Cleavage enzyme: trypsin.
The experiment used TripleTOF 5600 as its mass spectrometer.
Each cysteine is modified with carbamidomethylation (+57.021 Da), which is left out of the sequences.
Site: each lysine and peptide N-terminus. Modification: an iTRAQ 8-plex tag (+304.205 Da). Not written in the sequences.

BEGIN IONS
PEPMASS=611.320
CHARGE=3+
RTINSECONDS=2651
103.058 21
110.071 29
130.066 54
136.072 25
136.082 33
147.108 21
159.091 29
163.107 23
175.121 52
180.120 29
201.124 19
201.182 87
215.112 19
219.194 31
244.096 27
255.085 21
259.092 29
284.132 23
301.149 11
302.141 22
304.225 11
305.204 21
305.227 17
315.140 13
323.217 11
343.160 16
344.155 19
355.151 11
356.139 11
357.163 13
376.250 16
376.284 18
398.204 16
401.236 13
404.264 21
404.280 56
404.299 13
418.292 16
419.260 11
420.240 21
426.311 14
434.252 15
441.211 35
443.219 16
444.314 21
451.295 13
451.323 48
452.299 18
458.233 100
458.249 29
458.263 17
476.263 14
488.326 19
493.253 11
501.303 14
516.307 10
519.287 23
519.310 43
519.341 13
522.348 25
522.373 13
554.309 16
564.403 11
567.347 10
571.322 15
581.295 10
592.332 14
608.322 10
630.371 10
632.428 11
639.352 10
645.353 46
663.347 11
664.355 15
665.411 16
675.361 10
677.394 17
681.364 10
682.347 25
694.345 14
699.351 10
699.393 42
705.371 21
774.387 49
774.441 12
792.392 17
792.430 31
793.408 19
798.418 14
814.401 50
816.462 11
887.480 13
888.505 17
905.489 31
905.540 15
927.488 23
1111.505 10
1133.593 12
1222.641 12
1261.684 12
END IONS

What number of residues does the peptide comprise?
The peptide is 13 residues long.

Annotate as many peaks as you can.
175.121 → y1 +R
458.233 → y4 +PGE
571.322 → y5 +I
814.401 → y7 +DQ
927.488 → y8 +L
404.280 → b1 +V
519.310 → b2 +D
792.430 → b4 +WS
905.489 → b5 +L
1133.593 → b7 +LD
1261.684 → b8 +Q
344.155 → y3-NH3
441.211 → y4-NH3
681.364 → y6-H2O
682.347 → y6-NH3
501.303 → b2-H2O
887.480 → b5-H2O
376.284 → a1
677.394 → a3
159.091 → imm(W)

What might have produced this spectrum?
VDWSLLDQIPGER, almost certain

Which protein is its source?
Carbohydrate kinase PfkB domain-containing protein (Ahy_B06g086134, A0A444YWU3), residues 37 to 49.

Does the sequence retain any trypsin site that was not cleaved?
No, none.

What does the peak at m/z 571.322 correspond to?
That peak, m/z 571.322, is y5: the last 5 residues (IPGER), charge 1+.